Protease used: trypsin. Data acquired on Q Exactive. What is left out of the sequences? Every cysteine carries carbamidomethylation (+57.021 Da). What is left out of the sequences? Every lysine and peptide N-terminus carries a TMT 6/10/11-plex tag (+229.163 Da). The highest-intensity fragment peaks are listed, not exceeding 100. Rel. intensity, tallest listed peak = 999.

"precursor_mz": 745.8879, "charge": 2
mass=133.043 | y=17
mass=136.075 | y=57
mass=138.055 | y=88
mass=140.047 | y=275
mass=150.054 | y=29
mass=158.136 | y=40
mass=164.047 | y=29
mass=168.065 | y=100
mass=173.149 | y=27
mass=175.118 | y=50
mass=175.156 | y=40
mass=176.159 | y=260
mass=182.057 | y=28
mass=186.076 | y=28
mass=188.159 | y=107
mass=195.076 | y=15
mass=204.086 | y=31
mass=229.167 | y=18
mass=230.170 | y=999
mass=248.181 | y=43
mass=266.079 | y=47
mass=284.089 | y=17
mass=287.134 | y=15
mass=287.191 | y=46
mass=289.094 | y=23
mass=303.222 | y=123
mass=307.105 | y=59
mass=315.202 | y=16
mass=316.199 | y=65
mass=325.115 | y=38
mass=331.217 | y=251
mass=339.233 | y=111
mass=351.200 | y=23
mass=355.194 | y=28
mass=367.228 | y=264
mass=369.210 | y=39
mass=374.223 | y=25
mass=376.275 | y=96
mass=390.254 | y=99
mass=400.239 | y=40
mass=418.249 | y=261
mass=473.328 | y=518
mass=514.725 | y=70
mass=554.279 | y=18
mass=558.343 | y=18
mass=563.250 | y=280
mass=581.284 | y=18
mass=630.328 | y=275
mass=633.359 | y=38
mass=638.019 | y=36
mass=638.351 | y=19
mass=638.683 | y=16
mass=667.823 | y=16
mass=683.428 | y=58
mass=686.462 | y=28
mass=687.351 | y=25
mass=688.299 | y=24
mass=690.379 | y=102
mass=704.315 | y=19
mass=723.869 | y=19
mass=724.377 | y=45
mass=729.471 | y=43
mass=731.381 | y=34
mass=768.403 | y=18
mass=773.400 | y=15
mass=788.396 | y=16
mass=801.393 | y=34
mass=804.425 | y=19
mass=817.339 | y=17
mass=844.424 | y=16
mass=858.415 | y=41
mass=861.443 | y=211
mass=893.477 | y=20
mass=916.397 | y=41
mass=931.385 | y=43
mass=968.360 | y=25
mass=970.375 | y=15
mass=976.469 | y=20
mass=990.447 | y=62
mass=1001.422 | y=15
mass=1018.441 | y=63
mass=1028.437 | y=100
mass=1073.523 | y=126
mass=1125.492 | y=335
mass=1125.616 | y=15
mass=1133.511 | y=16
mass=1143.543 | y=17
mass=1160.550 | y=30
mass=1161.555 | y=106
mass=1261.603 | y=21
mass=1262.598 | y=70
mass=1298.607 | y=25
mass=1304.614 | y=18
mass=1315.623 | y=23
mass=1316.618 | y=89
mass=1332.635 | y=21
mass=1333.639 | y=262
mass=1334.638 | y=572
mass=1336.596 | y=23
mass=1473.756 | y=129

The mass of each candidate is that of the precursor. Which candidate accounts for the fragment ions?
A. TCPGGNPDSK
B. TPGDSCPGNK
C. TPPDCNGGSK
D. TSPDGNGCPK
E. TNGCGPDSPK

D
Series b and y, matched ions: 3 for A, 5 for B, 3 for C, 16 for D and 5 for E.

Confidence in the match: almost certain
Assignments:
- 133.043: immonium C(cam)
- 230.170: tag ion
- 303.222: a1
- 331.217: b1
- 376.275: y1
- 390.254: a2
- 400.239: b2-H2O
- 418.249: b2
- 473.328: y2
- 630.328: b4
- 633.359: y3
- 687.351: b5
- 690.379: y4
- 773.400: a6
- 801.393: b6
- 804.425: y5
- 844.424: y6-NH3
- 858.415: b7
- 861.443: y6
- 976.469: y7
- 990.447: a8
- 1001.422: b8-NH3
- 1018.441: b8
- 1073.523: y8
- 1160.550: y9